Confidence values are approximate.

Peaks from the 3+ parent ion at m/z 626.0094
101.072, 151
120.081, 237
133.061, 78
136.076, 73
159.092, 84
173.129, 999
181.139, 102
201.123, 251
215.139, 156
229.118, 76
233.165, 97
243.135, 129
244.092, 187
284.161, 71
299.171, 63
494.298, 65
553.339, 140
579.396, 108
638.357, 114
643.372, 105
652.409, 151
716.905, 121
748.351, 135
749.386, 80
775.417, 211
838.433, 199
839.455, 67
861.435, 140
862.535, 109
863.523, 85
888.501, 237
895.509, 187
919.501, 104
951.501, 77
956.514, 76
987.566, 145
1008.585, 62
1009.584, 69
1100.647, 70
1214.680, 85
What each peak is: a2 173.13, b2 201.12, immonium F 120.08, y7 888.50, y6 775.42, DQ internal 244.09, immonium Q 101.07, y8 987.57, y12(2+) 716.91, y5 638.36, y11(2+) 643.37, y1 181.14, ID internal 229.12, y9 1100.65, ANL internal 299.17
Match: SIDQFANLVLHQTVER[+6.0201]
Probability: 90%
PTMs: a heavy SILAC label on R16
Chemical formula: C76[13C]6H132N24O26
Theoretical neutral mass: 1874.9946 Da
Error: +6.3 ppm
Explained intensity: 54%
Backbone bonds with an ion: 9 of 15
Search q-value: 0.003
Protein: U6 snRNA-associated Sm-like protein LSm1 (LSM1, O15116)
Protein positions: 34-49
Species: Homo sapiens
Measured neutral mass: 1875.006 Da
Order not shown by the fragments: S1-I2, D3-Q4, A6-N7, Q12-E15

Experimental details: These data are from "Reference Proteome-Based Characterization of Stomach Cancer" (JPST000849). Source species: Homo sapiens. The peptides result from digestion with trypsin. Fragment spectra were generated by HCD and measured on Q Exactive.